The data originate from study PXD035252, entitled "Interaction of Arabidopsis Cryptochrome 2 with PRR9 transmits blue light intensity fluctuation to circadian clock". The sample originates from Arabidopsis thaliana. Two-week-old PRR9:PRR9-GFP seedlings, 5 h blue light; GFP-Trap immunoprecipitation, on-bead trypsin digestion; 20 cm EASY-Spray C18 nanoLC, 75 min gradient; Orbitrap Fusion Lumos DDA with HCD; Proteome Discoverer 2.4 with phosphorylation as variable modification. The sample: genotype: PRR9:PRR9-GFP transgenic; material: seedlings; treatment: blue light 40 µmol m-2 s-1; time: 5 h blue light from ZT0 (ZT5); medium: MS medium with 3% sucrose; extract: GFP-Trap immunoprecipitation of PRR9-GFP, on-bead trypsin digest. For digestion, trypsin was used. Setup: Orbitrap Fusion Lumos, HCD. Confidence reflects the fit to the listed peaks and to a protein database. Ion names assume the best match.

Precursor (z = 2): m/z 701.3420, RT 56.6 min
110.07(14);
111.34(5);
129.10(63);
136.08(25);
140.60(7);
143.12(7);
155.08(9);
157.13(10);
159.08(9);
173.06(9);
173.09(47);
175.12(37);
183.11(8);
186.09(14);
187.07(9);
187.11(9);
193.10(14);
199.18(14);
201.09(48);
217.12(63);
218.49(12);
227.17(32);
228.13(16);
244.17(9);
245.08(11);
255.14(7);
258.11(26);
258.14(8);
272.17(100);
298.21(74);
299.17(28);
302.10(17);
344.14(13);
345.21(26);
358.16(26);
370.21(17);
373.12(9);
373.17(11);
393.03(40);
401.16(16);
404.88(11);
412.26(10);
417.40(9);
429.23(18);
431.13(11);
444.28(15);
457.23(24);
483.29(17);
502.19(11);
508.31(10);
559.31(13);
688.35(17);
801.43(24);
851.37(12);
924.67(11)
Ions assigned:
mz,ion
217.12,y2
345.21,y3
444.28,y4
559.31,y5
688.35,y6
801.43,y7
201.09,b2
258.11,b3
173.09,a2
302.10,int. GED
344.14,int. EDV
358.16,int. IED
401.16,int. GEDV
457.23,int. EDVI
Candidate sequences:
1. AEGEDVIEDVKPT (very high)
Molecular formula: C59H96N14O25
Calculated mass: 1400.6671 Da
Precursor mass error: +1.7 ppm
Bond coverage: 8 of 12
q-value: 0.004
Protein: Coatomer subunit delta (At5g05010, Q93Y22)
Protein positions: 259-271
Cleavage: one end was not made by the enzyme
Residues whose order the peaks leave open: A1-E2, E4-V6, P12-T13